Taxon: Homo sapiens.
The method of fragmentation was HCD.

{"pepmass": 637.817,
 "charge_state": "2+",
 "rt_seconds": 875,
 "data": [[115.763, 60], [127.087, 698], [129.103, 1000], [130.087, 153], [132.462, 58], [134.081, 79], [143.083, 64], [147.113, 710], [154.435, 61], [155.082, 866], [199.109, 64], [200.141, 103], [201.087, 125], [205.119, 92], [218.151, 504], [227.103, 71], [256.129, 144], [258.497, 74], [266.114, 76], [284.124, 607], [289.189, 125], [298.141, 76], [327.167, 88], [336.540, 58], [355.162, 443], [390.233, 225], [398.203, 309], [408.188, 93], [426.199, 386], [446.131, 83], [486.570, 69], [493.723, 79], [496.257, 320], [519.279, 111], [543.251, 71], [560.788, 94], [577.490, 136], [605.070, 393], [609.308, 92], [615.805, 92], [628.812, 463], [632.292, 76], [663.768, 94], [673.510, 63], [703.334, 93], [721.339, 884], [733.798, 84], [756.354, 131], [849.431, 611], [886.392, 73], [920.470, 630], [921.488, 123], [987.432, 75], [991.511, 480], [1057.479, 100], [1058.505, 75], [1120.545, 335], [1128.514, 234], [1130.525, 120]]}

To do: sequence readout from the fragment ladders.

Charge 2+ and m/z 637.817 put the neutral mass of the precursor at 1273.619 Da.

With water plus a proton (19.018) as the starting point, the y ladder from the C-terminus reads:
y1 147.113: +128.095 = K
y2 218.151: +71.038 = A
y3 289.189: +71.038 = A
y4 390.233: +101.044 = T
y5 519.279: +129.046 = E
y7 721.339: +202.060 = a gap that could be A + M, or D + S
y8 849.431: +128.092 = K
y9 920.470: +71.039 = A
y10 991.511: +71.041 = A
y11 1120.545: +129.034 = E
Taking the last y ion from MH+ leaves 154.08 = a gap that could be G + P

b series (read from the N-terminus; start 1.007, a proton):
b2 155.082: +154.075 = a gap that could be G + P
b3 284.124: +129.042 = E
b4 355.162: +71.038 = A
b5 426.199: +71.037 = A
b(n) 756.354: +330.155 = a gap of unknown composition
b(n) 1057.479: +301.125 = a gap that could be D + W
b(n) 1128.514: +71.035 = A
Difference between MH+ less water and the last b ion: 128.10 = K

Sequence with mass gaps: [154.075 Da]EAAK[202.060 Da]ETAAK.

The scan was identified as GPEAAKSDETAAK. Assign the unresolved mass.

Gap 154.075 -> GP (154.074)
Gap 202.060 -> SD (202.059)
Its calculated mass is 1273.615 Da, and the precursor gives 1273.619.

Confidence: 0.99
Peak annotations:
127.09: a2
129.10: y1-H2O
130.09: y1-NH3
143.08: internal AA
147.11: y1
155.08: b2
199.11: internal PE-CO
200.14: y2-H2O
201.09: internal EA
218.15: y2
227.10: internal PE
256.13: a3
266.11: b3-H2O
284.12: b3
289.19: y3
298.14: internal PEA
327.17: a4
355.16: b4
390.23: y4
398.20: a5
408.19: b5-H2O
426.20: b5
493.72: b10²⁺
496.26: y10²⁺
519.28: y5
609.31: y12²⁺
628.81: prec-H2O²⁺
703.33: y7-H2O
721.34: y7
756.35: b8
849.43: y8
920.47: y9
991.51: y10
1057.48: b11
1120.55: y11
1128.51: b12